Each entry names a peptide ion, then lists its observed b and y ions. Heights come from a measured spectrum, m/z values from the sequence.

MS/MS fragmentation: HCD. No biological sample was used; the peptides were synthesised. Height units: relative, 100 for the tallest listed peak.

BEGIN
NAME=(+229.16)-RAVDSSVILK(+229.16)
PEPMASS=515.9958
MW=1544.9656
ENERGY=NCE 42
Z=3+
Ion m/z  INTENSITY  Ion
193.64  6  b1++
229.16  5  b2++
278.69  4  b3++
336.21  82  b4++
376.28  94  y1
379.72  15  b5++
386.27  5  b1
423.24  41  b6++
457.31  1  b2
472.77  17  b7++
489.36  100  y2
529.31  6  b8++
556.38  2  b3
602.44  34  y3
671.40  15  b4
701.51  4  y4
758.44  4  b5
788.54  1  y5
845.47  16  b6
875.58  4  y6
944.54  10  b7
990.60  1  y7
1057.62  2  b8
1170.70  6  b9
END

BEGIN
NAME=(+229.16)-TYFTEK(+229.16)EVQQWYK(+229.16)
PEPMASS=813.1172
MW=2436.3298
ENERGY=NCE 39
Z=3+
Ion m/z  INTENSITY  Ion
331.22  53  b1
376.28  100  y1
494.28  37  b2
539.34  84  y2
614.85  19  b6++
641.35  31  b3
679.37  77  b7++
725.42  67  y3
728.91  29  b8++
742.40  15  b4
783.96  21  y8++
792.94  45  b9++
848.48  10  y9++
853.48  31  y4
856.97  61  b10++
871.44  24  b5
899.00  11  y10++
981.54  23  y5
1054.07  11  y12++
1080.60  12  y6
1209.65  12  y7
1357.74  8  b7
END

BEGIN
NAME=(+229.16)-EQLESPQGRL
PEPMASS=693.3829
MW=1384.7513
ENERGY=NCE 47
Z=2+
Ion m/z  INTENSITY  Ion
132.10  7  y1
288.20  9  y2
345.22  6  y3
359.21  69  b1
487.27  100  b2
570.34  16  y5
600.36  54  b3
657.37  38  y6
729.40  83  b4
786.41  21  y7
816.43  45  b5
899.49  8  y8
1027.55  12  y9
1098.56  8  b8
END

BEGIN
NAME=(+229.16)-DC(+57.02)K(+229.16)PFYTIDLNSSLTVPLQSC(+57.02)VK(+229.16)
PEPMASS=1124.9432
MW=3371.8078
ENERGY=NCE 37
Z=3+
Ion m/z  INTENSITY  Ion
345.20  9  b1
376.28  32  y1
431.75  6  b3++
475.34  11  y2
530.80  3  y7++
553.81  5  b5++
685.86  22  b7++
722.41  23  y4
742.40  18  b8++
799.92  100  b9++
850.47  13  y5
856.46  27  b10++
862.49  11  b3
913.48  23  b11++
957.00  14  b12++
963.55  8  y6
1000.51  8  b13++
1060.60  86  y7
1106.61  3  b5
1107.58  4  b15++
1159.67  8  y8
1260.72  7  y9
1269.67  3  b6
1598.83  4  b9
END